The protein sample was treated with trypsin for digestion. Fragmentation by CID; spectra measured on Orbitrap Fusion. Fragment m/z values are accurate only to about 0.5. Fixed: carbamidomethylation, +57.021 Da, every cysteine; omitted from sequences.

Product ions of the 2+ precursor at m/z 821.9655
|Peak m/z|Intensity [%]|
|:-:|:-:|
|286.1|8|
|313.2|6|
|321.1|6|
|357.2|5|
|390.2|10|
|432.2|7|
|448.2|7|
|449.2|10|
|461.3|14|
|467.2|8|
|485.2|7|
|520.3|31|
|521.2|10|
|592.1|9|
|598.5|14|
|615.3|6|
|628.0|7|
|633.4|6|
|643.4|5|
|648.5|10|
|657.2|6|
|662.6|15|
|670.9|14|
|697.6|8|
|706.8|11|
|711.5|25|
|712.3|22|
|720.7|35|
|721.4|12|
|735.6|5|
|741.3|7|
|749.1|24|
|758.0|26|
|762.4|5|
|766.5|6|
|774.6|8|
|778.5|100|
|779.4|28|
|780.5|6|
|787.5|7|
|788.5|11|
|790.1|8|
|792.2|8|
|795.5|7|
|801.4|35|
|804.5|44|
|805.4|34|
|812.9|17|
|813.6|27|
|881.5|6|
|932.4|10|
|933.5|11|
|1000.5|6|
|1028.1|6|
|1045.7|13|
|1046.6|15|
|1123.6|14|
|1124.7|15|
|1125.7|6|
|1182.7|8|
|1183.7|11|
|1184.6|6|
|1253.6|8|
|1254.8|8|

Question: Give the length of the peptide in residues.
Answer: The peptide is 15 residues long.

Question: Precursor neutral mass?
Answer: Taking the proton mass 1.00728 off the m/z and then multiplying by 2 gives 1641.916 Da.

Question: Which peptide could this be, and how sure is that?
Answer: FRTDKNGIIHASVGK, firm, 99%

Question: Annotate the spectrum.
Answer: y4 390.2 | y5 461.3 | y6 598.5 | y7 711.5 | y9 881.5 | y11 1123.6 | b4 520.3 | b5 648.5 | b6 762.4 | b8 932.4 | b9 1045.7 | b10 1182.7 | b10²⁺ 592.1 | b11 1253.6 | b13²⁺ 720.7 | b7-H2O 801.4 | precursor-H2O²⁺ 812.9 | b4 M+1 521.2 | b11 M+1 1254.8

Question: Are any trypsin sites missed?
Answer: Missed cleavage count: 2; located after R2 and K5.

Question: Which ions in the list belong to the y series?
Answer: y4, y5, y6, y7, y9 and y11.